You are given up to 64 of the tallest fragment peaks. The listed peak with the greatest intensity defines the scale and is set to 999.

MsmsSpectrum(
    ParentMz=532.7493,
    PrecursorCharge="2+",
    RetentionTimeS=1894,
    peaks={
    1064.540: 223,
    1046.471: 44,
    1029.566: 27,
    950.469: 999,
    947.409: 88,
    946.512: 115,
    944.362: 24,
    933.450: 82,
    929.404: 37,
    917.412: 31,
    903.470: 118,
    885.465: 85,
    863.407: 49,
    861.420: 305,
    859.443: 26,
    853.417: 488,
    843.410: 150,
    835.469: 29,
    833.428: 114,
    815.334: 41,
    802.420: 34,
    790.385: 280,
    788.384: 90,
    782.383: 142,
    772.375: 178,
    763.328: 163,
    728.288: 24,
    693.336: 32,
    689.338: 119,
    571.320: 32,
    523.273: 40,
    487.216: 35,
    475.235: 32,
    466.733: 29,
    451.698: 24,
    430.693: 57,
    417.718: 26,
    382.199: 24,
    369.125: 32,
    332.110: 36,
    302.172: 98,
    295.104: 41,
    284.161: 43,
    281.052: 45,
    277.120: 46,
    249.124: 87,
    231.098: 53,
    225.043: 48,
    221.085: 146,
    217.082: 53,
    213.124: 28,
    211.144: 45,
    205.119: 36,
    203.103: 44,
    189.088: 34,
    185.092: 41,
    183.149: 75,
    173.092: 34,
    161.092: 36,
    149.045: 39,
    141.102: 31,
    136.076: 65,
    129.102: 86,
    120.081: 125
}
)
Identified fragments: y2 (205.119), y3 (302.172), y7 (788.384), y8 (917.412), b2 (277.120), b6 (763.328), b7++ (430.693), b8 (947.409), y3-H2O (284.161), b8-H2O (929.404), a2 (249.124), immonium F (120.081)
ID: FEKENDPSV (prob. 0.99)
Mods: none; Formula: C46H69N11O18; Monoisotopic mass: 1063.4822 Da; Matched intensity: 15%; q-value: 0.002; Taxon: Homo sapiens; Stretches of unproven order: K3-D6

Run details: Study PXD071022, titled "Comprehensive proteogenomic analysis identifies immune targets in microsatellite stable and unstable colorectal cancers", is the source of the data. Source species: Homo sapiens. Conditions of this sample: material: primary tumor tissue (large intestine); clinical group: mucinous adenocarcinoma; extract: HLA class I peptides (W6/32 immunoprecipitation). The peptides went into the measurement without being digested by a protease. Analysis was carried out on Orbitrap Ascend.